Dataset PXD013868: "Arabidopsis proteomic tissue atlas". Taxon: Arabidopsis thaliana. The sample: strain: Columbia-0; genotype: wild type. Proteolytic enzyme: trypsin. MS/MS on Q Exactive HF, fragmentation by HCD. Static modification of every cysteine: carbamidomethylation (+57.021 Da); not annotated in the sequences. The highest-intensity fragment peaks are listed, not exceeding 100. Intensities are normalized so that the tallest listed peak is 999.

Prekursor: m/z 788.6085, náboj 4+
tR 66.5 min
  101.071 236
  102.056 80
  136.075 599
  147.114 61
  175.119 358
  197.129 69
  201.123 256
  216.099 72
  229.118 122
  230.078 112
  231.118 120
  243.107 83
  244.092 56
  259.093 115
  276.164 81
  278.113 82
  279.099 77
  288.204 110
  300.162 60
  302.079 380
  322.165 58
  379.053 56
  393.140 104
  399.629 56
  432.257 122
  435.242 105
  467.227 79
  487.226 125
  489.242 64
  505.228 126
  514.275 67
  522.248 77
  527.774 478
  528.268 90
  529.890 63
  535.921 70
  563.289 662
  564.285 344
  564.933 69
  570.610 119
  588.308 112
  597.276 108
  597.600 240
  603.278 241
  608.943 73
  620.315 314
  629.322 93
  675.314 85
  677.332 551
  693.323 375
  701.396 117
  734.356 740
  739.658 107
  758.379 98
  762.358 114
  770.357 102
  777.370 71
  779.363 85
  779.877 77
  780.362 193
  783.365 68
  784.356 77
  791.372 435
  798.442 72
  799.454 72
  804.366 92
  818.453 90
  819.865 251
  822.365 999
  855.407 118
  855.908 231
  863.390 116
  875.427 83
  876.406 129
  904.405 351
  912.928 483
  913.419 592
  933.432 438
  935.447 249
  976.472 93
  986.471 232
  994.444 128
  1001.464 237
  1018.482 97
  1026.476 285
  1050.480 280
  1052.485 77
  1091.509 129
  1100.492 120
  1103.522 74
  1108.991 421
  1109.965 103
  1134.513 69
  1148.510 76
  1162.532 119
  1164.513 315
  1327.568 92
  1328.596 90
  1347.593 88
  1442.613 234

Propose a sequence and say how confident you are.
SRQDRPAGSVANNNNQDYNDIEEEM(ox)IR, probability 99%

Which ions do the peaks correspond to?
175.119: y1
288.204: y2
435.242: y3
564.285: y4
693.323: y5
822.365: y6
935.447: y7
1050.480: y8
1164.513: y9
1327.568: y10
1442.613: y11
487.226: b4
322.165: b5++
527.774: b10++
563.289: b11++
620.315: b12++
677.332: b13++
734.356: b14++
791.372: b15++
855.407: b16++
570.610: b16+++
912.928: b17++
608.943: b17+++
994.444: b18++
1108.991: b20++
739.658: b20+++
777.370: b21+++
863.390: b23+++
629.322: y5-CH4SO
675.314: y5-H2O
804.366: y6-H2O
904.405: b17-NH3++
1100.492: b20-NH3++
784.356: p-NH3++++
201.123: int(DI-CO)
216.099: int(AGS)
229.118: int(DI)
230.078: int(ND)
243.107: int(NQ)
244.092: int(QD)
259.093: int(EE)
278.113: int(YN)
279.099: int(DY)
393.140: int(DYN)
101.071: Q immonium
102.056: E immonium
136.075: Y immonium
855.908: b16++ isotope